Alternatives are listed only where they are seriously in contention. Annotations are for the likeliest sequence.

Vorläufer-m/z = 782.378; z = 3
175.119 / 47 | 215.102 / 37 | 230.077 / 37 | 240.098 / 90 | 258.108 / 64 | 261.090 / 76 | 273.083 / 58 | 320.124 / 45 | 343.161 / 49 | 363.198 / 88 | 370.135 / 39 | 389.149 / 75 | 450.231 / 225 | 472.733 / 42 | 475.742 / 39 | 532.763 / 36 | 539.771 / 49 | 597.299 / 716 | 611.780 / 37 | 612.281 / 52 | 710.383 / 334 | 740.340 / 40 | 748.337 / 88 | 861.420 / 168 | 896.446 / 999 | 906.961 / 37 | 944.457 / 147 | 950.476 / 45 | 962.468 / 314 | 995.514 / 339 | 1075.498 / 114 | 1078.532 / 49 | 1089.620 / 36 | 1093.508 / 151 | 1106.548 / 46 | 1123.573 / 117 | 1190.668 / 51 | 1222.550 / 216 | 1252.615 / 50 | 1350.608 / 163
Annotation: 175.12 -> y1 +R | 363.20 -> y3 +ST | 450.23 -> y4 +S | 597.30 -> y5 +F | 710.38 -> y6 +I | 896.45 -> y8 +DA | 995.51 -> y9 +V | 1123.57 -> y10 +Q | 1252.62 -> y11 +E | 273.08 -> b2 +(carb)-DN | 370.14 -> b3 +P | 748.34 -> b6 +IQH | 861.42 -> b7 +L | 962.47 -> b8 +T | 1093.51 -> b9 +M | 1222.55 -> b10 +E | 611.78 -> b10++ | 1350.61 -> b11 +Q | 1106.55 -> y10-NH3 | 944.46 -> b8-H2O | 472.73 -> b8-H2O++ | 1075.50 -> b9-H2O | 215.10 -> internal VD | 240.10 -> internal EQ-H2O | 258.11 -> internal EQ | 261.09 -> internal ME | 343.16 -> internal QVD | 389.15 -> internal MEQ | 612.28 -> b10++ iso1
Best match: (carb)-DNPIQHLTMEQVDAIFSSTR
Posterior probability: 0.65

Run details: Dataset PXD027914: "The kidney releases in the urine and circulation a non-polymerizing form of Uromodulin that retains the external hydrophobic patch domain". Sample conditions: organism: Homo sapiens; method: Orbitrap Fusion Lumos, trypsin digest, EThcD. The digest was prepared with trypsin. Fragmentation by HCD.